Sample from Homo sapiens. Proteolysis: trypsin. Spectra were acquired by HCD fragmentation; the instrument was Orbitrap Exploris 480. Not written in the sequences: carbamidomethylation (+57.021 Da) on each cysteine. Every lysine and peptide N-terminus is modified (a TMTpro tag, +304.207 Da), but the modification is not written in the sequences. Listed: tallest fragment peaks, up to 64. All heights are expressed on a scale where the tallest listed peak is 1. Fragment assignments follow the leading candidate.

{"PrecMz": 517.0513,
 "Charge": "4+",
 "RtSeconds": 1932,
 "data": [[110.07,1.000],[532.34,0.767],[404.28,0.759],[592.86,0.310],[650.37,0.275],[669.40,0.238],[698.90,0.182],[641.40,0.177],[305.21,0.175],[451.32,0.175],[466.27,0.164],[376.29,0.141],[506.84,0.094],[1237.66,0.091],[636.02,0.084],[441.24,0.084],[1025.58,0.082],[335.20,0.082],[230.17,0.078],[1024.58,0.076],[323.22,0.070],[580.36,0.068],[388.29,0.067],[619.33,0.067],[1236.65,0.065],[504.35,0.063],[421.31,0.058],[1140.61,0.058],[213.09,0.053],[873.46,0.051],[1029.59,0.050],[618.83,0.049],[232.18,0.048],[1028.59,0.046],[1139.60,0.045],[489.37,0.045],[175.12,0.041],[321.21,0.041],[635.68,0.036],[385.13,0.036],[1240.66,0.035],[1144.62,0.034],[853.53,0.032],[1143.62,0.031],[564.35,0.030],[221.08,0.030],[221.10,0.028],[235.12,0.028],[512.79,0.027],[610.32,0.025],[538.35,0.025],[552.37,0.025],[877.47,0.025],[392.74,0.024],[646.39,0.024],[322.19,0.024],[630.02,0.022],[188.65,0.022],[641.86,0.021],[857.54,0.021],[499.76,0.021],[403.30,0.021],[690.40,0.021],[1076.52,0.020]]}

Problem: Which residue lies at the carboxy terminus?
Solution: K, lysine.

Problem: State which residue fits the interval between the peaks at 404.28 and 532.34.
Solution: The gap equals 128.06 and corresponds to glutamine (Q), which has a residue mass of 128.06.

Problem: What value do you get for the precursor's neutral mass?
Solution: Computed: 2064.176 Da. Method: (m/z − 1.00728) × 4.

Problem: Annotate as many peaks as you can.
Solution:
imm H	110.07
internal PN(+0.98)	213.09
internal HP	235.12
whole tag	305.21
b(3)++	335.20
a(1)	376.29
internal PN(+0.98)GN(+0.98)	385.13
b(1)	404.28
b(5)++	441.24
y(1)	451.32
y(7)+++	466.27
a(2)	504.35
y(3)++	506.84
prec-NH3++++	512.79
b(2)	532.34
y(4)++	564.35
y(2)	580.36
y(5)++	592.86
a(3)	641.40
y(6)-NH3++	641.86
y(6)++	650.37
b(3)	669.40
y(7)++	698.90

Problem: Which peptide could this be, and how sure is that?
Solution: VQHPN(+0.98)GN(+0.98)KEK [99%]

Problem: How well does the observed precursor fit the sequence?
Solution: Error in ppm: -1.2 (calculated m/z 517.0519).

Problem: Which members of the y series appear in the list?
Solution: y1, y2, y3, y4, y5, y6 and y7.